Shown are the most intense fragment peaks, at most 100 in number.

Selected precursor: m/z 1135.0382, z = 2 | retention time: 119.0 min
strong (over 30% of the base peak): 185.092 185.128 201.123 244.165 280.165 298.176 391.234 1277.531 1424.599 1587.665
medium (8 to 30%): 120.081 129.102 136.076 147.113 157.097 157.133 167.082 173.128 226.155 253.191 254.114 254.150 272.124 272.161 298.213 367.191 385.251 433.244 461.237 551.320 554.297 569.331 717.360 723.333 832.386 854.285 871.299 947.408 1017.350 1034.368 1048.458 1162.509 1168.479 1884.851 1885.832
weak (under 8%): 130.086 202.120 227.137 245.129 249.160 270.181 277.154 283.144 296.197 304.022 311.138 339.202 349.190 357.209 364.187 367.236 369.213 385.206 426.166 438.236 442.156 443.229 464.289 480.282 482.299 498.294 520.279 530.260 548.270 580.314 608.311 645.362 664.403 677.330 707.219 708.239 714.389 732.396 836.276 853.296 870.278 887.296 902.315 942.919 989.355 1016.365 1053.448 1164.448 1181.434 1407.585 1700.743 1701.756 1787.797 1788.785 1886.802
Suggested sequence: LAISPSLYFDNTDDYYFPK
How sure: 0.99
Other possibilities: none found
Molecular formula: C108H149N21O33
Theoretical neutral mass: 2268.0627 Da
Precursor error: -0.4 ppm
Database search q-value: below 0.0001
Protein: Outer membrane protein assembly factor BamA (yaeT, A0AAI8MKR9)
Organism: Helicobacter cinaedi
Residues whose order the peaks leave open: L1-A2
Labelled peaks:
imm(F)	120.081
y1-H2O+	129.102
y1-NH3+	130.086
imm(Y)	136.076
y1+	147.113
int. SP-CO	157.097
a2+	157.133
int. SP-H2O	167.082
int. IS-CO	173.128
int. SP	185.092
b2+	185.128
int. IS	201.123
y2-H2O+	226.155
y2-NH3+	227.137
y2+	244.165
int. FP	245.129
int. LY-CO	249.160
int. SPS-H2O	254.114
int. AIS-H2O	254.150
int. SPS	272.124
int. AIS	272.161
int. LY	277.154
int. ISP-H2O	280.165
int. YF-CO	283.144
int. ISP	298.176
b3+	298.213
int. YF	311.138
int. SLY	364.187
b4-H2O+	367.236
int. AISP	369.213
int. ISPS	385.206
y3+	391.234
int. YFD	426.166
int. PSLY	461.237
b5-H2O+	464.289
b5+	482.299
b6-H2O+	551.320
y4+	554.297
b6+	569.331
int. PSLYF	608.311
b7-H2O+	664.403
y5+	717.360
int. PSLYFD	723.333
y6+	832.386
y15++	942.919
y7+	947.408
y8+	1048.458
y9+	1162.509
y10+	1277.531
y11-NH3+	1407.585
y11+	1424.599
y12+	1587.665
y13+	1700.743
y13+ isotope	1701.756

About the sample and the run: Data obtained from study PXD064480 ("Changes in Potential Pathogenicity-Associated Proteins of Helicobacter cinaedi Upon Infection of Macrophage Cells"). The specimen is from Helicobacter cinaedi CCUG 18818 = ATCC BAA-847. Sample details: strain: ATCC BAA-847. Enzymatic digestion was performed using trypsin. Instrument = Q Exactive HF.